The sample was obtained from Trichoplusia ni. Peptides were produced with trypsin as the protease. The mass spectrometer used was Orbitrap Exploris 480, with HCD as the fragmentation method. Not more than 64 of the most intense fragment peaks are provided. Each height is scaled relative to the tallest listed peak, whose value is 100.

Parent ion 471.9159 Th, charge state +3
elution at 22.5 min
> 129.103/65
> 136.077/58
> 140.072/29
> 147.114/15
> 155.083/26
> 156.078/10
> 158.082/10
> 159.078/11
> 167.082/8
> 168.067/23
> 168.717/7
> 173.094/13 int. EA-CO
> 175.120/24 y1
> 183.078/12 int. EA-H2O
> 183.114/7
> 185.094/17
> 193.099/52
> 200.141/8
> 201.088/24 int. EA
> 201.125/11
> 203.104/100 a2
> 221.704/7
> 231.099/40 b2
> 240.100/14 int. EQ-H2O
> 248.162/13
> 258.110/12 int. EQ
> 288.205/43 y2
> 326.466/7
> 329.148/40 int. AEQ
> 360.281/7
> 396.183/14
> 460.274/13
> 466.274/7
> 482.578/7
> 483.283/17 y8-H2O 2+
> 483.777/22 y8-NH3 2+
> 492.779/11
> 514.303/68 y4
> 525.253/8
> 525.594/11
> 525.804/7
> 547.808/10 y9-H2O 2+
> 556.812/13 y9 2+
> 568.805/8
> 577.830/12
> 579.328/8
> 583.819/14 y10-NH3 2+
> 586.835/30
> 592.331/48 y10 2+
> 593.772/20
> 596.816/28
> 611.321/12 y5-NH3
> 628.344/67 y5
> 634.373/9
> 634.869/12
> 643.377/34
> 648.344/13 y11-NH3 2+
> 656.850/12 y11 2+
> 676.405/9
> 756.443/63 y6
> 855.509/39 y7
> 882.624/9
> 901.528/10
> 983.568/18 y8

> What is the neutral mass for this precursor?
From (m/z − 1.00728) × 3 we get 1412.726 Da.

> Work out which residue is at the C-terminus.
Arginine, i.e. R.

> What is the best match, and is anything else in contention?
TEAEQVKNPELR [99%]

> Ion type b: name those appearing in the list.
b2.